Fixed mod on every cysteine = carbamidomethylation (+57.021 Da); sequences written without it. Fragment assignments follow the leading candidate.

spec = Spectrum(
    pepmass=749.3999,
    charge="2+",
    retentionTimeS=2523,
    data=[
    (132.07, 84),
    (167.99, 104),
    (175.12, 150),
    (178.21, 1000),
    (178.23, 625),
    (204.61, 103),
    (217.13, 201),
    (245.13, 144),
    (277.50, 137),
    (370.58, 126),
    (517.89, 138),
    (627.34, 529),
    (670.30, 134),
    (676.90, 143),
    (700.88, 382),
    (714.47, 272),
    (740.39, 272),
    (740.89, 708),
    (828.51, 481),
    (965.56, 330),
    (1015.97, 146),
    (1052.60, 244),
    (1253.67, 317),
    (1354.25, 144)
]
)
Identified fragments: y1 = 175.12, y5 = 714.47, y6 = 828.51, y7 = 965.56, y8 = 1052.60, y10 = 1253.67, y10(2+) = 627.34, y11(2+) = 700.88, b2 = 245.13, b6 = 670.30, a2 = 217.13, precursor-18(2+) = 740.39, precursor-17(2+) = 740.89
Candidate: PFSNSHNALK(gg)LR, very strong, 99%
Elemental formula: C65H104N22O19
Error: +0.3 ppm
Bonds covered: 7 of 11
Protein match: Creatine kinase B-type (CKB, P12277)
Position in protein: 2-13
Organism: Homo sapiens
Neutral mass: 1496.785 Da

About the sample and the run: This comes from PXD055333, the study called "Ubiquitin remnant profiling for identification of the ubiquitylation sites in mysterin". Taxon: Homo sapiens. Recorded for this sample: strain: HEK293T; material: cells; genotype: mysterin RING finger mutant (H4014N) overexpression; extract: K-ε-GG ubiquitin remnant peptide enrichment. Cleavage enzyme: trypsin. MS2 spectra: HCD, acquired on Orbitrap Fusion Lumos.